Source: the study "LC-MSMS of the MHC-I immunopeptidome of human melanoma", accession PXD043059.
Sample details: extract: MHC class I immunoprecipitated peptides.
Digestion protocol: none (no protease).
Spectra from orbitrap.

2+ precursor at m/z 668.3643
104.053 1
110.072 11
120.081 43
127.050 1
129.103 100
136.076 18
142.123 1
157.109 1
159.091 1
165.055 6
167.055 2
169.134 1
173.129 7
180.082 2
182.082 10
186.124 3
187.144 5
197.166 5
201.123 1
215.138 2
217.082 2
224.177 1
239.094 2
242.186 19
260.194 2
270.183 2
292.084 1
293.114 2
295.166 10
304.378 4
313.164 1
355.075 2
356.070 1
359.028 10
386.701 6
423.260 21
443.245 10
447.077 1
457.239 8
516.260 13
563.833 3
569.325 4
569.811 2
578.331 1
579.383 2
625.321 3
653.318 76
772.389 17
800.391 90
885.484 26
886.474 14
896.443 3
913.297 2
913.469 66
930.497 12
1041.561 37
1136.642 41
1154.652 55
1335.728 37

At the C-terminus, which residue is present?
Residue: tyrosine (Y).

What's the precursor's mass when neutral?
1334.714 Da, where the mass equals 2 times (m/z − 1.00728).

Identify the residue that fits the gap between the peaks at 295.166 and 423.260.
The interval measures 128.094 and matches lysine (K), residue mass 128.095.

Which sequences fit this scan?
RVMEHFIKLY 0.90

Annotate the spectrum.
104.053  imm M
110.072  imm H
120.081  imm F
136.076  imm Y
182.082  y1
242.186  internal IK
295.166  y2
423.260  y3
457.239  b7^2
516.260  b4
625.321  a5
653.318  b5
772.389  a6
800.391  b6
896.443  b7-17
913.469  b7
1041.561  b8
1136.642  b9-18
1154.652  b9
1335.728  parent

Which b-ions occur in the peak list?
b4, b5, b6, b7, b8 and b9.

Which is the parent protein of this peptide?
Endoplasmic reticulum chaperone BiP (HSPA5, P11021), residues 261 to 270.